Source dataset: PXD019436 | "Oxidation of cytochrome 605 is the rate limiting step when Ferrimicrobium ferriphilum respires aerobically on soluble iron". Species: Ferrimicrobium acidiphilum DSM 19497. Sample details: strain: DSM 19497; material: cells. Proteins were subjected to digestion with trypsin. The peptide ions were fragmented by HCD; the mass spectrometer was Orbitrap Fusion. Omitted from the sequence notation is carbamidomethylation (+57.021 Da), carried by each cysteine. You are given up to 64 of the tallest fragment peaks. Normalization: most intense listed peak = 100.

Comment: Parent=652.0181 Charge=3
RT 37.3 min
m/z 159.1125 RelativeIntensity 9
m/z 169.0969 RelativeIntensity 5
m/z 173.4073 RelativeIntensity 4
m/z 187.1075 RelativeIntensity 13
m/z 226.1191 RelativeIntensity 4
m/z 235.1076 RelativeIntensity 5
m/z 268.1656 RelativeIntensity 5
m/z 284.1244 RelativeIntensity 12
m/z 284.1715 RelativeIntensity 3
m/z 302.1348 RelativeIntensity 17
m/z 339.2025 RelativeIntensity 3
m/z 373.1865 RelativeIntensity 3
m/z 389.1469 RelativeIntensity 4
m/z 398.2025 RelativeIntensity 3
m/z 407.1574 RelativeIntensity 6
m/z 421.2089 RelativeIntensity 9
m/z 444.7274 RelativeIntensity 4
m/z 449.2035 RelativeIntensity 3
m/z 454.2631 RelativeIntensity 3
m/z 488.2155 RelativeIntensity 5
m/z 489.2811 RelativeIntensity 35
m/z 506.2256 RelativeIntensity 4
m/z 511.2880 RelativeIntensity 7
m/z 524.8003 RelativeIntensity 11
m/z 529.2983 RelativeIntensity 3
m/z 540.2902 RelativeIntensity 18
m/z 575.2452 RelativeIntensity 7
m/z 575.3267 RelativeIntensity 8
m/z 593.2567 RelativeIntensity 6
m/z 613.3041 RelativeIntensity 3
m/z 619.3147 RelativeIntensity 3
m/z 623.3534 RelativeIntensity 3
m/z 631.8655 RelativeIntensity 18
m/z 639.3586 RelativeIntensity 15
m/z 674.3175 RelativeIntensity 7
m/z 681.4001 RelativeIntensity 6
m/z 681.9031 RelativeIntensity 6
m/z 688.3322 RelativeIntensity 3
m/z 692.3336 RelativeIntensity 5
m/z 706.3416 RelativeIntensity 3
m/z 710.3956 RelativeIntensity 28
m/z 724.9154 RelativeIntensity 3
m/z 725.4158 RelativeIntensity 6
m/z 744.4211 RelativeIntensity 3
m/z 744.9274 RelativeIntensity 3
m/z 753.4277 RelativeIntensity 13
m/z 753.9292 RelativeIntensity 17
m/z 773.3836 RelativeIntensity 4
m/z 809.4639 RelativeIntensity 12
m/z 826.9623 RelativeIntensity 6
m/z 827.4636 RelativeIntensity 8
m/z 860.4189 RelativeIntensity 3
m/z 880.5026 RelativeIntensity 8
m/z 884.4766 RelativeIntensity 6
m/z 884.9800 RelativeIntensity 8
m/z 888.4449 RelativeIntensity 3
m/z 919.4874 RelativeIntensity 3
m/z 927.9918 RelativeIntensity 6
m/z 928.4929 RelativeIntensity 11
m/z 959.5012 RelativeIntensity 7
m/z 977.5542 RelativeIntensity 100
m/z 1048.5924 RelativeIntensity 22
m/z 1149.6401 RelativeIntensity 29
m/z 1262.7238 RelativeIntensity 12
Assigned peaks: y2 +HK 284.1715; y5 +GQA 540.2902; y6 +V 639.3586; y7 +A 710.3956; y8 +V 809.4639; y9 +A 880.5026; y10 +P 977.5542; y10^2+ 489.2811; y11 +A 1048.5924; y11^2+ 524.8003; y12 +T 1149.6401; y12^2+ 575.3267; y13 +L 1262.7238; y13^2+ 631.8655; y14^2+ +V 681.4001; y15^2+ +S 724.9154; y16^2+ +G 753.4277; y17^2+ +F 826.9623; y18^2+ +D 884.4766; y19^2+ +S 927.9918; b2 +VS 187.1075; b3 +D 302.1348; b4 +F 449.2035; b5 +G 506.2256; b6 +S 593.2567; y13-NH3^2+ 623.3534; y16-H2O^2+ 744.4211; b2-H2O 169.0969; b3-H2O 284.1244; b5-H2O 488.2155; b6-H2O 575.2452; b7-H2O 674.3175; b9-H2O 888.4449; a2 159.1125; a4 421.2089; int(PAV) 268.1656; int(APAV) 339.2025; int(SDFG) 407.1574; y14^2+ M+1 681.9031; y15^2+ M+1 725.4158; y16-H2O^2+ M+1 744.9274; y16^2+ M+1 753.9292; y17^2+ M+1 827.4636; y18^2+ M+1 884.9800; y19^2+ M+1 928.4929
Candidate peptides:
1. VSDFGSVLTAPAVAVGQAHK, probability 99%
Explained intensity: 88%; Bond coverage: 16 of 19; Protein match: Leucine-specific-binding protein (livK, A0A0D8FQH3); Location: 121-140; Taxon: Ferrimicrobium acidiphilum; Specificity: one end was not made by the enzyme